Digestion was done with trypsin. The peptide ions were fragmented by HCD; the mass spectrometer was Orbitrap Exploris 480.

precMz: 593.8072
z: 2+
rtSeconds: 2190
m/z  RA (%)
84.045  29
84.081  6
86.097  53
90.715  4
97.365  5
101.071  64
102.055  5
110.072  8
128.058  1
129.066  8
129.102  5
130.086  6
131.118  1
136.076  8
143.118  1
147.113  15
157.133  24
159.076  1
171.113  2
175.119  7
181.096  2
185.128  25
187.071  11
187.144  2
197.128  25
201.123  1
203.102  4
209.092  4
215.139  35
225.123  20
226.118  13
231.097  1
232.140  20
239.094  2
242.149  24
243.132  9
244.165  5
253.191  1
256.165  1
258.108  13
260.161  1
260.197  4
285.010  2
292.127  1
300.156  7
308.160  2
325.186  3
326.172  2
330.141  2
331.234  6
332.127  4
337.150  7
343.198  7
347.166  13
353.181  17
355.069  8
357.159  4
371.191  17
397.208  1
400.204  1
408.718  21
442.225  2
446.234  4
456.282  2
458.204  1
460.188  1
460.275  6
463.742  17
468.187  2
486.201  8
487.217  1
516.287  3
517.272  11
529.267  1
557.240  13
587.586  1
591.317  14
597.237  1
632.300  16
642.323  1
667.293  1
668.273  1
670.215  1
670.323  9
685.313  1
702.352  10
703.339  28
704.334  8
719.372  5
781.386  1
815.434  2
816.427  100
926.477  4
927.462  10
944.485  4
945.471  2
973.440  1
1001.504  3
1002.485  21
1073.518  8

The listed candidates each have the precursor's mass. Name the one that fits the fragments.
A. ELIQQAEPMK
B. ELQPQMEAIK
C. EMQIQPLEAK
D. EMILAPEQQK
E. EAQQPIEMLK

It's B: ELQPQMEAIK.

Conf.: secure
Interpreted peaks:
immonium E-H2O	84.045
immonium K-NH3	84.081
immonium L/I	86.097
immonium Q	101.071
a1	102.055
y1-H2O	129.102
y1-NH3	130.086
y1	147.113
AI-CO internal	157.133
AI internal	185.128
a2	215.139
b2-H2O	225.123
QP internal	226.118
LQ internal	242.149
b2	243.132
y2	260.197
y3	331.234
MEA internal	332.127
a3	343.198
b3-H2O	353.181
PQM internal	357.159
b3	371.191
y7-NH3^2	400.204
y7^2	408.718
QMEA internal	460.188
y4	460.275
y8-H2O^2	463.742
PQME internal	486.201
PQMEA internal	557.240
y5	591.317
PQMEAI internal	670.323
y6-NH3	702.352
y6	719.372
y7	816.427
y8-H2O	926.477
y8-NH3	927.462
y8	944.485